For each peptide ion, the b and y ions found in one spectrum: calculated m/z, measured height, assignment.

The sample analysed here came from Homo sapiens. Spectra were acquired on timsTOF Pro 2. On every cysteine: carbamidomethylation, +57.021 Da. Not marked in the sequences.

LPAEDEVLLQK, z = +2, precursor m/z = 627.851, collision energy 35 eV
• 388.255 = 69 "y3"
• 411.224 = 62 "b4"
• 754.362 = 72 "b7"
• 844.477 = 19 "y7"
• 867.446 = 28 "b8"
• 980.530 = 51 "b9"
• 1044.557 = 100 "y9"
• 1141.610 = 37 "y10"

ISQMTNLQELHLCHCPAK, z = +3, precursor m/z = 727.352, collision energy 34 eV
• 612.292 = 71 "y5"
• 696.829 = 58 "y11++"
• 753.371 = 50 "y12++"
• 860.917 = 15 "y14++"
• 885.407 = 42 "y7"
• 926.437 = 100 "y15++"
• 990.466 = 39 "y16++"
• 1033.982 = 42 "y17++"

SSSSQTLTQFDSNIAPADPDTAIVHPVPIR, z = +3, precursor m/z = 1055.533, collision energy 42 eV
• 349.135 = 32 "b4"
• 385.256 = 35 "y3"
• 409.256 = 61 "y7++"
• 477.194 = 100 "b5"
• 578.242 = 75 "b6"
• 581.377 = 27 "y5"
• 657.880 = 59 "y12++"
• 691.326 = 36 "b7"
• 715.394 = 37 "y13++"
• 718.436 = 51 "y6"
• 792.373 = 21 "b8"
• 799.438 = 75 "y15++"
• 834.957 = 34 "y16++"
• 920.432 = 27 "b9"
• 930.588 = 45 "y8"
• 992.037 = 51 "y19++"
• 1049.550 = 63 "y20++"
• 1067.500 = 17 "b10"
• 1102.673 = 11 "y10"
• 1123.084 = 54 "y21++"
• 1182.527 = 47 "b11"
• 1187.114 = 60 "y22++"
• 1292.612 = 64 "b25++"
• 1294.179 = 45 "y24++"
• 1496.686 = 20 "b14"

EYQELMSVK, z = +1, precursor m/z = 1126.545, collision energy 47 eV
• 333.213 = 64 "y3"
• 421.172 = 42 "b3"
• 464.254 = 25 "y4"
• 550.214 = 30 "b4"
• 577.338 = 100 "y5"
• 663.298 = 7 "b5"
• 706.380 = 50 "y6"
• 794.339 = 8 "b6"
• 834.439 = 17 "y7"
• 980.439 = 34 "b8"

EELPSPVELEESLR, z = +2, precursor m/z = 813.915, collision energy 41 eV
• 372.177 = 25 "b3"
• 469.229 = 100 "b4"
• 504.278 = 62 "y4"
• 556.261 = 55 "b5"
• 633.320 = 55 "y5"
• 752.383 = 39 "b7"
• 875.447 = 21 "y7"
• 881.425 = 6 "b8"
• 974.515 = 73 "y8"
• 1071.568 = 28 "y9"
• 1158.600 = 6 "y10"
• 1252.594 = 63 "b11"
• 1255.653 = 47 "y11"

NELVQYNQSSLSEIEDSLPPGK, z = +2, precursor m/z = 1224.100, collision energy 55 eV
• 398.240 = 100 "y4"
• 456.245 = 69 "b4"
• 584.304 = 46 "b5"
• 713.383 = 99 "y7"
• 842.425 = 49 "y8"
• 989.469 = 41 "b8"

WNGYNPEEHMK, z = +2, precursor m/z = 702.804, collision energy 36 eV
• 415.212 = 62 "y3"
• 770.350 = 100 "y6"
• 884.393 = 32 "y7"
• 1104.478 = 69 "y9"
• 1218.521 = 27 "y10"

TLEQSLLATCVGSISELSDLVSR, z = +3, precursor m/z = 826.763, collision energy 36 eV
• 559.272 = 91 "b5"
• 559.806 = 65 "y10++"
• 589.330 = 47 "y5"
• 603.322 = 40 "y11++"
• 672.356 = 79 "b6"
• 676.362 = 64 "y6"
• 785.440 = 100 "b7"
• 789.446 = 74 "y7"
• 811.906 = 55 "y15++"
• 856.477 = 50 "b8"
• 918.489 = 87 "y8"
• 957.525 = 20 "b9"
• 1005.521 = 73 "y9"
• 1262.659 = 47 "y12"
• 1361.727 = 49 "y13"

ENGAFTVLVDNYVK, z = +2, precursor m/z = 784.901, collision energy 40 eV
• 246.181 = 79 "y2"
• 409.245 = 100 "y3"
• 523.287 = 42 "y4"
• 638.314 = 59 "y5"
• 737.383 = 70 "y6"
• 850.467 = 90 "y7"
• 949.535 = 56 "y8"
• 1050.583 = 77 "y9"
• 1197.651 = 46 "y10"
• 1268.688 = 47 "y11"
• 1325.710 = 30 "y12"

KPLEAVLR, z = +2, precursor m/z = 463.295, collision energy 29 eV
• 288.203 = 6 "y2"
• 339.239 = 42 "b3"
• 458.309 = 25 "y4"
• 587.351 = 67 "y5"
• 638.387 = 10 "b6"
• 700.435 = 41 "y6"
• 751.471 = 16 "b7"
• 797.488 = 100 "y7"